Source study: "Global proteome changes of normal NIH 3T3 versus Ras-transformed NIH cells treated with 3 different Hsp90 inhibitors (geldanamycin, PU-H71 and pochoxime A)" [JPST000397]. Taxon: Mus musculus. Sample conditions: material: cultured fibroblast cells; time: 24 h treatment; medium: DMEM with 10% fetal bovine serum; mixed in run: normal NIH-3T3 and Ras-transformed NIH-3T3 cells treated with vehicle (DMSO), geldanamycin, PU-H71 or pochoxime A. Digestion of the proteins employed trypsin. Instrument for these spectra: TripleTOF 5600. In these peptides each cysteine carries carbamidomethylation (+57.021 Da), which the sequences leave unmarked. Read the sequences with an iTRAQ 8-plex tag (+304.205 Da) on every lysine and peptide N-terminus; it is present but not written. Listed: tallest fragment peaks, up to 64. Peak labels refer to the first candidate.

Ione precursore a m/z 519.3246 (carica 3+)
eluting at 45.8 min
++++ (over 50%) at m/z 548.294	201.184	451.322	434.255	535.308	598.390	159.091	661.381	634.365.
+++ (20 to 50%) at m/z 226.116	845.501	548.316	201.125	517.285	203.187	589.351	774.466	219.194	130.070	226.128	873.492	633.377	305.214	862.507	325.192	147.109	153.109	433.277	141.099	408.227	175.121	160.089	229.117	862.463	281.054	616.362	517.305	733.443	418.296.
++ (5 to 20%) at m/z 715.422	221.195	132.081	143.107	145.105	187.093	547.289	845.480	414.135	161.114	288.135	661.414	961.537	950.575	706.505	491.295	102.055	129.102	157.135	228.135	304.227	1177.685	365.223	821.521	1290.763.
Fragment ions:
- 451.322: y1+
- 598.390: y2+
- 433.277: b1+
- 548.294: b2+
- 661.381: b3+
- 774.466: b4+
- 845.501: b5+
- 633.377: a3+
- 305.214: tag ion
Interpretation: QDILAIFK 99%
PTMs: only the fixed ones | Precursor mass error: -4.8 ppm | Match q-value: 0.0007 | Protein: ADP-ribosylation factor GTPase-activating protein 3 (Arfgap3, Q9D8S3) | Protein positions: 7-14 | Neutral mass: 1554.952 Da | Order not fixed by the main ion series: none